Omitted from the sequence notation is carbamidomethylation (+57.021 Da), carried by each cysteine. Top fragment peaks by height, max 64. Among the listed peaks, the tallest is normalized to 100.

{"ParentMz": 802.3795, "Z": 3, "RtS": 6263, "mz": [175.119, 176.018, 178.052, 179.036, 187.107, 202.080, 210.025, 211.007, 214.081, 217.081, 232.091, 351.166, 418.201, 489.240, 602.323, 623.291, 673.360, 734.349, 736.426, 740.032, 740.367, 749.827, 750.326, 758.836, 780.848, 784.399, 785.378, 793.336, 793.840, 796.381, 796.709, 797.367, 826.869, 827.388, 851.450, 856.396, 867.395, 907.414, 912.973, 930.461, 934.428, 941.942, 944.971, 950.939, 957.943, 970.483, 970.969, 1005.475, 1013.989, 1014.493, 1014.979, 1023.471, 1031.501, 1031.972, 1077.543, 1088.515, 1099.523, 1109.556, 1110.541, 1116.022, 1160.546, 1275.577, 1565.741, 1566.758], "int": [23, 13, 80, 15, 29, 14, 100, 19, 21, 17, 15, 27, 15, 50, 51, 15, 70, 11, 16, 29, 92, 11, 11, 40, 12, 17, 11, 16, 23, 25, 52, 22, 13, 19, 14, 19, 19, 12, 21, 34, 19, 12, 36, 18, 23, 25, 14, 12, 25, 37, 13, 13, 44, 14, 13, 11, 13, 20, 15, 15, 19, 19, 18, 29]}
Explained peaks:
175.119  y1
214.081  b3-H2O
232.091  b3
418.201  y3
489.240  y4
602.323  y5
623.291  b12²⁺
673.360  y6
784.399  y7-NH3
796.381  precursor-H2O³⁺
796.709  precursor-NH3³⁺
930.461  y8
970.483  y17²⁺
1005.475  y18-NH3²⁺
1013.989  y18²⁺
1014.493  y9-NH3
1031.501  y9
1116.022  b21²⁺
1160.546  y10
1275.577  y11
Proposed peptide: SSGFSGKGFKFDETEQALANER (prob. 0.90)
Elemental formula: C104H157N29O37
Calculated monoisotopic mass: 2404.1295 Da
Matched intensity: 37%
Bond coverage: 12 of 21
Observed mass: 2404.117 Da
Residues the ladder does not order: S1-G3, G6-F11, E15-Q16, N20-E21

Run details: The study's record names Homo sapiens and Mus musculus. Peptides were produced with trypsin as the protease. The instrument in this experiment was Q Exactive.